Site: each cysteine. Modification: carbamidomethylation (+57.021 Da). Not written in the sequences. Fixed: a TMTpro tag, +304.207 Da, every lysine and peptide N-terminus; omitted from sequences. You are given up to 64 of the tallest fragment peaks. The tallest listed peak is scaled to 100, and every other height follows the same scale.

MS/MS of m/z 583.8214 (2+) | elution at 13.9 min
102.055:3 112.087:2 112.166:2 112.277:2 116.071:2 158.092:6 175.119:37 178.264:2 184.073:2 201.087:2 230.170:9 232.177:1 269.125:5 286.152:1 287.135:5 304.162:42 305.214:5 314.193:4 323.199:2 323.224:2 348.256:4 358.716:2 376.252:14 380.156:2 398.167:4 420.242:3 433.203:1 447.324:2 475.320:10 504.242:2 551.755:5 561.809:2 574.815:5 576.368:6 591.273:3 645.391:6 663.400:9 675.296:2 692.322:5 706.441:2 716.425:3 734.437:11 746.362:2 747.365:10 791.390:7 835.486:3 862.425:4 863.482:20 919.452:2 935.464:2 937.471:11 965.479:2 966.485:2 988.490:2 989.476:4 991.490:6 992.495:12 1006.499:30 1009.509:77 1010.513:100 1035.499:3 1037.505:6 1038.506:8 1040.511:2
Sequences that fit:
- AVTSAEER 99%
Modifications: only the fixed ones; Chemical formula: C42[13C]7H84N12[15N]2O18; Calculated monoisotopic mass: 1165.6264 Da; Bonds covered: 7 of 7; Protein: A-kinase anchor protein 12 (Akap12, Q9WTQ5); Protein positions: 882-889; Residues the ladder does not order: none
What each peak is: E immonium (102.055) | R-NH3 immonium (112.087) | y1-NH3 (158.092) | y1 (175.119) | y2-H2O (286.152) | y2-NH3 (287.135) | y2 (304.162) | whole tag (305.214) | a1 (348.256) | b1 (376.252) | y3 (433.203) | a2 (447.324) | b2 (475.320) | y4 (504.242) | prec-H2O 2+ (574.815) | b3 (576.368) | y5 (591.273) | b4-H2O (645.391) | b4 (663.400) | y6-NH3 (675.296) | y6 (692.322) | a5 (706.441) | b5-H2O (716.425) | b5 (734.437) | y7 (791.390) | a6 (835.486) | b6 (863.482)

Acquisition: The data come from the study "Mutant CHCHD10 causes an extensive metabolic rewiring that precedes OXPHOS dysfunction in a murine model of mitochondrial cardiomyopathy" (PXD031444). Sample origin: Mus musculus. The sample: material: heart. Proteolytic enzyme: trypsin. The instrument in this experiment was Orbitrap Fusion Lumos; ions were fragmented by HCD.